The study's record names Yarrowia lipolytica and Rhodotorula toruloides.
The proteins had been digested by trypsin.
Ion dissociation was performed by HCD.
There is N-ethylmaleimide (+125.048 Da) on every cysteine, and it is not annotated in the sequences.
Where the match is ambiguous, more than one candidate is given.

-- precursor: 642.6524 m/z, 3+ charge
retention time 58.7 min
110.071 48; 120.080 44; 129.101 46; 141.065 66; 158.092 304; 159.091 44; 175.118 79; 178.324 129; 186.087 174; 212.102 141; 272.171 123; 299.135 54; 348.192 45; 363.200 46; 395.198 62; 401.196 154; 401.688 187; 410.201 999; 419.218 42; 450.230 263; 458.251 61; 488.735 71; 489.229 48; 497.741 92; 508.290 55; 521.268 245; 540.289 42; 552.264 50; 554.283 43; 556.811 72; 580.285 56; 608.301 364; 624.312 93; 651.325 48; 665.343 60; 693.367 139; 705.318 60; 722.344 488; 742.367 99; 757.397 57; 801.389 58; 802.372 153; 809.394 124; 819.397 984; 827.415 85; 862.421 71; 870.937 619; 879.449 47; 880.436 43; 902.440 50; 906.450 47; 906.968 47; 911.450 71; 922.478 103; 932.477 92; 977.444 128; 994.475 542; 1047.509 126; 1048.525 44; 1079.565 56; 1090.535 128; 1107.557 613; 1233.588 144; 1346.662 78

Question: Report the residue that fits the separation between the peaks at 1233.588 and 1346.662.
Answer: The match is leucine or isoleucine (L/I): gap 113.074, residue mass 113.084.

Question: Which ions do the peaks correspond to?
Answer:
| m/z | ion |
|---|---|
| 410.201 | y8++ |
| 819.397 | y8 |
| 870.937 | y16++ |
| 1107.557 | b10 |
| 994.475 | b9 |
| 722.344 | y7 |
| 608.301 | y6 |
| 158.092 | a2 |
| 450.230 | y4 |
| 521.268 | y5 |
| 401.688 | y8-NH3++ |
| 186.087 | b2 |
| 401.196 | y8-H2O++ |
| 802.372 | y8-NH3 |
| 1233.588 | y11 |
| 212.102 | int PN |
| 693.367 | b7 |
| 1090.535 | b10-NH3 |
| 977.444 | b9-NH3 |
| 1047.509 | y10 |
| 742.367 | y13++ |
| 932.477 | y9 |
| 497.741 | b9++ |
| 827.415 | y15++ |
| 175.118 | y1 |
| 1346.662 | y12 |
| 862.421 | b8-NH3 |
| 488.735 | b9-H2O++ |
| 705.318 | y7-NH3 |
| 801.389 | y8-H2O |
| 580.285 | b6 |
| 1079.565 | a10 |
| 299.135 | int PNS |
| 110.071 | immonium H |
| 651.325 | b12-NH3++ |
| 489.229 | b9-NH3++ |
| 906.450 | y17++ |
| 879.449 | b8 |
| 363.200 | y3 |
| 159.091 | immonium W |
| 554.283 | b10++ |

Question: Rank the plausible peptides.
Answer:
1) NASAVHLWDLPNSASTSR (0.99)

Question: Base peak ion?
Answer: m/z: 410.201 | Ion: y8++ | Description: the last 8 residues (PNSASTSR), charge 2+

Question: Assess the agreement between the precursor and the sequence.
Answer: The expected m/z is 642.6537, making the error -2.0 ppm.